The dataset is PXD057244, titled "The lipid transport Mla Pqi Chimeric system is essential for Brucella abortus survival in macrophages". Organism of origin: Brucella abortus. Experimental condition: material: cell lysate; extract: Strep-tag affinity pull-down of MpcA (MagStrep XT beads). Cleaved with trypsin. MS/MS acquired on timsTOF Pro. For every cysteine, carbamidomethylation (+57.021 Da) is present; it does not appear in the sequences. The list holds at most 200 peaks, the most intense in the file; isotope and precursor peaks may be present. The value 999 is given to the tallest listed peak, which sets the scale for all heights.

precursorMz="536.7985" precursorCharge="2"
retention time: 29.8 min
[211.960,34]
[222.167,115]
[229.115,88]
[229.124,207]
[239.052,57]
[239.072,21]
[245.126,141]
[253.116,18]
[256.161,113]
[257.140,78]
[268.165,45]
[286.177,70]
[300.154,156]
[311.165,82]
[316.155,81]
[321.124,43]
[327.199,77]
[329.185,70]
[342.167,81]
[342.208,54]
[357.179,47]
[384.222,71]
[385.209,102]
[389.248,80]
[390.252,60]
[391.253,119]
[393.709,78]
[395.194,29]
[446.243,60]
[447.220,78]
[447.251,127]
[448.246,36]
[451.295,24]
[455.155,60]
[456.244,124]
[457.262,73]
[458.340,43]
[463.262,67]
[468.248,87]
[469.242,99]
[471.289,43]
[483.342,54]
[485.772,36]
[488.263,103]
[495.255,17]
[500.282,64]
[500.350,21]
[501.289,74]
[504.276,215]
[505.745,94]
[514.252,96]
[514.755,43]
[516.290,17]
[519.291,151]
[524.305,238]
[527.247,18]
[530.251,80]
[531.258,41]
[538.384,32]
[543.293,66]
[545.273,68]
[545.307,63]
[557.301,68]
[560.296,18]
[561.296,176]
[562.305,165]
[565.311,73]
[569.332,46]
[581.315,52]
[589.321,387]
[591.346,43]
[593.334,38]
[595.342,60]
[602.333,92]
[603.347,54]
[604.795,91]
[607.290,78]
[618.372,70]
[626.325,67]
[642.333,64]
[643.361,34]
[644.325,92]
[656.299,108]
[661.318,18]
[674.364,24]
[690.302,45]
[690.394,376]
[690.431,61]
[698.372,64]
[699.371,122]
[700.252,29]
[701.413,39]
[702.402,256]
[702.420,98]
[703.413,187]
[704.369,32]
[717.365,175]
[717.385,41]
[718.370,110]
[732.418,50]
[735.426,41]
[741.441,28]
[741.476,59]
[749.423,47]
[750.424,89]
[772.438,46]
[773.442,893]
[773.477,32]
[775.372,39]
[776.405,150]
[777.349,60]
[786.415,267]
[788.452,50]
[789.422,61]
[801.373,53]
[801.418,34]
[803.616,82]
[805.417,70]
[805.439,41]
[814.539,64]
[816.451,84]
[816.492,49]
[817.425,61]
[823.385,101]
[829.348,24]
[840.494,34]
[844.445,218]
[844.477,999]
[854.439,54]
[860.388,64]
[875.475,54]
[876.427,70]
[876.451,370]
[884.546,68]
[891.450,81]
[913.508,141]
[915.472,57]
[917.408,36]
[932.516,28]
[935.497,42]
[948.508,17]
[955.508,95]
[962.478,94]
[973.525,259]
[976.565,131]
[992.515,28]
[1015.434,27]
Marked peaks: b2+ (229.115); b3+ (300.154); EAAL internal (385.209); y5+ (589.321); y6+ (702.402); y7+ (773.442); y8+ (844.477); y9-H2O+ (955.508); y9+ (973.525)
Call: VEAALAELEK
Confidence: 0.99
Mods: none
Molecular formula: C47H81N11O17
Calculated monoisotopic mass: 1071.5812 Da
Explained intensity: 23%
Backbone bonds with an ion: 5 of 9
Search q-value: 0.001
Protein: Methylmalonyl-CoA mutase (bhbA, Q57CV1)
Neutral mass: 1071.582 Da
Residues whose order the peaks leave open: A6-K10